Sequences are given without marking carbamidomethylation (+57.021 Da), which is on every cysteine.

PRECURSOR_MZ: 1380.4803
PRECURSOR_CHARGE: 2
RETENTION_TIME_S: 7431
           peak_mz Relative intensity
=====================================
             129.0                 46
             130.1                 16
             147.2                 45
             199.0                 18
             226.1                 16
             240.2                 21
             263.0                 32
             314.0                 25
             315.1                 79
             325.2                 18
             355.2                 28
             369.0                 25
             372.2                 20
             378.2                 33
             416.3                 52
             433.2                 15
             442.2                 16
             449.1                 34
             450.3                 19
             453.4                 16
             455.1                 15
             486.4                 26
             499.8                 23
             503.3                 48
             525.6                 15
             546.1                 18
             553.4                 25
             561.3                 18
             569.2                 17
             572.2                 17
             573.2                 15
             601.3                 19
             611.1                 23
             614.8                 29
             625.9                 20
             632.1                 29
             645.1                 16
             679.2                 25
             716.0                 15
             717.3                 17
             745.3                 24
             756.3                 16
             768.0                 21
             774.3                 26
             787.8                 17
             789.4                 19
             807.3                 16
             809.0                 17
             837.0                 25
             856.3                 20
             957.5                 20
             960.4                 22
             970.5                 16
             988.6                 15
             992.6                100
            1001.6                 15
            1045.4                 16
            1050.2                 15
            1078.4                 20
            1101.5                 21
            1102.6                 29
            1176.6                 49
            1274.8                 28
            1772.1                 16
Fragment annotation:
m/z 129.0: y(1)-H2O+
m/z 147.2: y(1)+
m/z 263.0: b(2)+
m/z 315.1: y(3)+
m/z 378.2: b(3)+
m/z 416.3: y(4)+
m/z 449.1: b(4)+
m/z 503.3: y(5)+
m/z 546.1: b(5)-H2O+
m/z 632.1: y(6)+
m/z 679.2: b(6)+
m/z 745.3: y(7)+
m/z 970.5: y(9)-H2O+
m/z 988.6: y(9)+
m/z 992.6: y(18)-H3PO4++
m/z 1050.2: y(19)-H3PO4++
m/z 1101.5: y(10)+
Top candidate: DM(ox)DADDS(ph)S(ph)DDEDGDLNELESTPAK
Match confidence: high
Also possible: nothing close
PTMs: oxidation on M2, phosphorylation on S7 and phosphorylation on S8
Calculated monoisotopic mass: 2758.9202 Da
Share of listed intensity explained: 40%
Bond coverage: 12 of 23
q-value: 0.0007

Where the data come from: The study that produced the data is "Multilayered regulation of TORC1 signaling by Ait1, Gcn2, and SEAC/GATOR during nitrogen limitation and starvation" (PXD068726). Material from Saccharomyces cerevisiae was analysed. Proteolytic enzyme: trypsin. The instrument used was Orbitrap Fusion Lumos. Low-resolution MS/MS; allow 0.5 m/z on fragment masses.